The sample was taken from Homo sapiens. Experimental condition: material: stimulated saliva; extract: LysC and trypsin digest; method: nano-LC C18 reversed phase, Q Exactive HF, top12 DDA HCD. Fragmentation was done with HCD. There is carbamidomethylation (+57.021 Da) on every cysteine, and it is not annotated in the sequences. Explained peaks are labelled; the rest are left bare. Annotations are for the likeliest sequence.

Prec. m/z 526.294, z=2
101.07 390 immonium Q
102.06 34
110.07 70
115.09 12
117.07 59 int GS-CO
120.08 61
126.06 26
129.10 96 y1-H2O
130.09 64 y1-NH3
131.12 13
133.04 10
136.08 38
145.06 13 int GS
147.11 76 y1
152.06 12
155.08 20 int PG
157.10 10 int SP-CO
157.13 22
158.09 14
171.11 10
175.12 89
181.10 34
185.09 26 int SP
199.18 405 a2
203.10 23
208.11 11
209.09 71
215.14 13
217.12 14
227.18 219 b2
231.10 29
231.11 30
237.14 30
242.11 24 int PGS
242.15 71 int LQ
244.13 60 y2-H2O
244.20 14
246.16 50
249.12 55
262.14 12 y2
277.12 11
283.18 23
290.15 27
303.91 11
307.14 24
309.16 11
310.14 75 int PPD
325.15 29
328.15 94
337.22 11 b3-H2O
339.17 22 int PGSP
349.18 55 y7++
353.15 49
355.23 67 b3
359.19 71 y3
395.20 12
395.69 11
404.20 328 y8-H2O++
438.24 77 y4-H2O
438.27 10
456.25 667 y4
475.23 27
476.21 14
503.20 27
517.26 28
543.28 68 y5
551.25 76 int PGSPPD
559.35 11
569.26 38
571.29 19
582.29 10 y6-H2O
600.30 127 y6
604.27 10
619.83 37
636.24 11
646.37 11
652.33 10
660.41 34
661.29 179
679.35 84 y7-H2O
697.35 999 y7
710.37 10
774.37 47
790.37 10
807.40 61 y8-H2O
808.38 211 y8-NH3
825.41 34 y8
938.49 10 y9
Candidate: LLQPGSPPDK, very strong
Formula: C47H78N12O15 | Matched intensity: 74% | Bond coverage: 9 of 9 | Protein: Acylamino-acid-releasing enzyme (APEH, P13798) | Protein positions: 488-497 | Residues the ladder does not order: none